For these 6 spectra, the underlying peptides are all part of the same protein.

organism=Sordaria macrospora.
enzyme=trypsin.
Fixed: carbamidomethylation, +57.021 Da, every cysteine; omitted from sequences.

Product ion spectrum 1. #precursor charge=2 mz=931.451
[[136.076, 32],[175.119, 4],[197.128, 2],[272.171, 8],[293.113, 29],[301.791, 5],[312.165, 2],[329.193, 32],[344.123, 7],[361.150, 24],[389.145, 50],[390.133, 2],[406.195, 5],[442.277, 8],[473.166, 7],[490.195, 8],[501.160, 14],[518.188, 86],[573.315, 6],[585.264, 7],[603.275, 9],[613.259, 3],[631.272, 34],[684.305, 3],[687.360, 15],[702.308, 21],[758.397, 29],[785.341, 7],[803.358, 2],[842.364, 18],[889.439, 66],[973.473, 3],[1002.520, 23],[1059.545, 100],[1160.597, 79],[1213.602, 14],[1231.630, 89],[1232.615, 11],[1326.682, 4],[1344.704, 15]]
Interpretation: (-17.03)-QNYEIATGIMANMLGPR
Conf.: 0.99
Peak assignments: 175.12 -> y1 | 272.17 -> y2 | 329.19 -> y3 | 442.28 -> y4 | 573.32 -> y5 | 687.36 -> y6 | 758.40 -> y7 | 889.44 -> y8 | 1002.52 -> y9 | 1059.55 -> y10 | 1160.60 -> y11 | 1231.63 -> y12 | 1344.70 -> y13 | 389.15 -> b3 | 518.19 -> b4 | 631.27 -> b5 | 702.31 -> b6 | 803.36 -> b7 | 312.17 -> y3-NH3 | 501.16 -> b4-NH3 | 613.26 -> b5-H2O | 684.31 -> b6-H2O | 785.34 -> b7-H2O | 842.36 -> b8-H2O | 361.15 -> a3 | 490.20 -> a4 | 603.28 -> a5 | 293.11 -> internal-YE | 406.20 -> internal-YEI | 136.08 -> imm(Y)

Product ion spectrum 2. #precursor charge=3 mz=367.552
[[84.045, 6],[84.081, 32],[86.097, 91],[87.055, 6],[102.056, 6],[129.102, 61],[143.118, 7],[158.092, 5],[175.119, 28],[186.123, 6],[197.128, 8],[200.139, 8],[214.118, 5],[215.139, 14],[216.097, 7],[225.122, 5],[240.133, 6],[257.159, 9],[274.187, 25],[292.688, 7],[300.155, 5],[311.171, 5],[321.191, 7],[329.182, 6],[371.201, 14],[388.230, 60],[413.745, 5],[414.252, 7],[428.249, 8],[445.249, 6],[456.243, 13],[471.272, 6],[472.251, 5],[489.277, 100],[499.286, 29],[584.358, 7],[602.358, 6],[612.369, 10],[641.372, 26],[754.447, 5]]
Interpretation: AKELGLTNVR
Conf.: 0.99
Peak assignments: 175.12 -> y1 | 274.19 -> y2 | 388.23 -> y3 | 489.28 -> y4 | 602.36 -> y5 | 200.14 -> b2 | 329.18 -> b3 | 499.29 -> b5 | 612.37 -> b6 | 158.09 -> y1-NH3 | 257.16 -> y2-NH3 | 371.20 -> y3-NH3 | 471.27 -> y4-H2O | 472.25 -> y4-NH3 | 641.37 -> y6-H2O | 321.19 -> y6-H2O^2 | 311.17 -> b3-H2O | 186.12 -> internal-NV-CO | 197.13 -> internal-LT-H2O | 214.12 -> internal-NV | 215.14 -> internal-LT | 216.10 -> internal-TN | 300.16 -> internal-ELG | 428.25 -> internal-KELG | 84.05 -> imm(E-H2O) | 84.08 -> imm(K-NH3) | 86.10 -> imm(L/I) | 87.06 -> imm(N) | 102.06 -> imm(E)

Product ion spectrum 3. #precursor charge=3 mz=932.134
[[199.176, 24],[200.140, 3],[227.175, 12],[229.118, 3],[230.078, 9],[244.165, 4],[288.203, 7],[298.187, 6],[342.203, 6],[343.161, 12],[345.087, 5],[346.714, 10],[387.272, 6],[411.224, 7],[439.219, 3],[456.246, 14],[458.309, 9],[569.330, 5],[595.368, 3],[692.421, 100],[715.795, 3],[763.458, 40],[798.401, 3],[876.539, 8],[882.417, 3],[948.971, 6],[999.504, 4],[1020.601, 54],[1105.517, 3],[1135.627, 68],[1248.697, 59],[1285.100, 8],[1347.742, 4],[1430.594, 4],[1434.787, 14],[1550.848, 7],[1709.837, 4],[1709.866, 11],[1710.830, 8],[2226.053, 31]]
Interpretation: ILDNLNDTWCDSVLDSGLAPHAVLR
Conf.: 0.99
Peak assignments: 288.20 -> y2 | 387.27 -> y3 | 458.31 -> y4 | 595.37 -> y5 | 298.19 -> y5^2 | 692.42 -> y6 | 346.71 -> y6^2 | 763.46 -> y7 | 876.54 -> y8 | 1020.60 -> y10 | 1135.63 -> y11 | 1248.70 -> y12 | 1709.87 -> y16 | 2226.05 -> y20 | 227.18 -> b2 | 342.20 -> b3 | 456.25 -> b4 | 569.33 -> b5 | 798.40 -> b7 | 439.22 -> b4-NH3 | 882.42 -> b8-NH3 | 1430.59 -> b12-NH3 | 229.12 -> internal-LD | 230.08 -> internal-DN | 343.16 -> internal-LDN

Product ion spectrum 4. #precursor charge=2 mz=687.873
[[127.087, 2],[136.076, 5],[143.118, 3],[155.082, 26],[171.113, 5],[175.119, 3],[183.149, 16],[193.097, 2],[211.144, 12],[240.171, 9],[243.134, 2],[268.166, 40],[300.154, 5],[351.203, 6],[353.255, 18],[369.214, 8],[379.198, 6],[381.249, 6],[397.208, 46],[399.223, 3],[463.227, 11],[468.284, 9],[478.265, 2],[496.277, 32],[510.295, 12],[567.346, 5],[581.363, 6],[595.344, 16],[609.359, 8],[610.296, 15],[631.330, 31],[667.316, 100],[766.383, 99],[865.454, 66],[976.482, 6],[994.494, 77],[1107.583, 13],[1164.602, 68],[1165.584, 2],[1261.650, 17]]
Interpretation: IPGLEVVGFSNSR
Conf.: 0.99
Peak assignments: 175.12 -> y1 | 463.23 -> y4 | 610.30 -> y5 | 667.32 -> y6 | 766.38 -> y7 | 865.45 -> y8 | 994.49 -> y9 | 1107.58 -> y10 | 1164.60 -> y11 | 1261.65 -> y12 | 631.33 -> y12^2 | 211.14 -> b2 | 268.17 -> b3 | 381.25 -> b4 | 510.30 -> b5 | 609.36 -> b6 | 976.48 -> y9-H2O | 183.15 -> a2 | 240.17 -> a3 | 353.26 -> a4 | 581.36 -> a6 | 127.09 -> internal-PG-CO | 143.12 -> internal-GL-CO | 155.08 -> internal-PG | 171.11 -> internal-GL | 243.13 -> internal-LE | 300.15 -> internal-GLE | 397.21 -> internal-PGLE | 399.22 -> internal-GLEV | 496.28 -> internal-PGLEV | 595.34 -> internal-PGLEVV

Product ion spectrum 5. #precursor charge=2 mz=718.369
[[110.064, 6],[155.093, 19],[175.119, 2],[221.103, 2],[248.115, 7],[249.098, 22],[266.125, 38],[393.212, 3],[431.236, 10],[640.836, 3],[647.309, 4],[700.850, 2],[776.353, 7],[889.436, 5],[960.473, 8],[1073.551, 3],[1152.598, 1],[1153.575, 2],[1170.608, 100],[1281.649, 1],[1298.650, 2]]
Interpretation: HQPIAIETDAANR
Conf.: 0.99
Peak assignments: 175.12 -> y1 | 431.24 -> y4 | 647.31 -> y6 | 776.35 -> y7 | 889.44 -> y8 | 960.47 -> y9 | 1073.55 -> y10 | 1170.61 -> y11 | 266.13 -> b2 | 1152.60 -> y11-H2O | 1153.58 -> y11-NH3 | 1281.65 -> y12-NH3 | 640.84 -> y12-H2O^2 | 248.12 -> b2-H2O | 249.10 -> b2-NH3

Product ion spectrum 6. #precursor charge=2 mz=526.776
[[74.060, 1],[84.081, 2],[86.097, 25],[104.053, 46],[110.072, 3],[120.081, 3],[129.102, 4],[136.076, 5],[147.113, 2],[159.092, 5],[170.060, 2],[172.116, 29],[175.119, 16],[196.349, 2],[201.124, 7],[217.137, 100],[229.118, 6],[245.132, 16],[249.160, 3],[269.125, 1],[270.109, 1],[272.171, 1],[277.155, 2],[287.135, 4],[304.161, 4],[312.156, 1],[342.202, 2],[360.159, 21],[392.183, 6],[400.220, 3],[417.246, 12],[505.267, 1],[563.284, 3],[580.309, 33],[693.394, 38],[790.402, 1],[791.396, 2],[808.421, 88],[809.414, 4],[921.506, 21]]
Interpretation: MLDLYIER
Conf.: 0.99
Peak assignments: 175.12 -> y1 | 304.16 -> y2 | 417.25 -> y3 | 580.31 -> y4 | 693.39 -> y5 | 808.42 -> y6 | 921.51 -> y7 | 245.13 -> b2 | 360.16 -> b3 | 287.14 -> y2-NH3 | 400.22 -> y3-NH3 | 563.28 -> y4-NH3 | 790.40 -> y6-H2O | 791.40 -> y6-NH3 | 217.14 -> a2 | 201.12 -> internal-LD-CO | 229.12 -> internal-LD | 249.16 -> internal-LY-CO | 277.16 -> internal-LY | 342.20 -> internal-LDL | 392.18 -> internal-DLY | 505.27 -> internal-LDLY | 86.10 -> imm(L/I) | 104.05 -> imm(M) | 136.08 -> imm(Y)

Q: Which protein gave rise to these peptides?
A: Uncharacterized protein (SMACR_04504, A0A8S9A058).

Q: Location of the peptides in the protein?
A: ILDNLNDTWCDSVLDSGLAPHAVLR (27-51), HQPIAIETDAANR (126-138), QNYEIATGIMANMLGPR (139-155), MLDLYIER (177-184), IPGLEVVGFSNSR (211-223), AKELGLTNVR (233-242).

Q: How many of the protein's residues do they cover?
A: 86 of 434 residues (20%).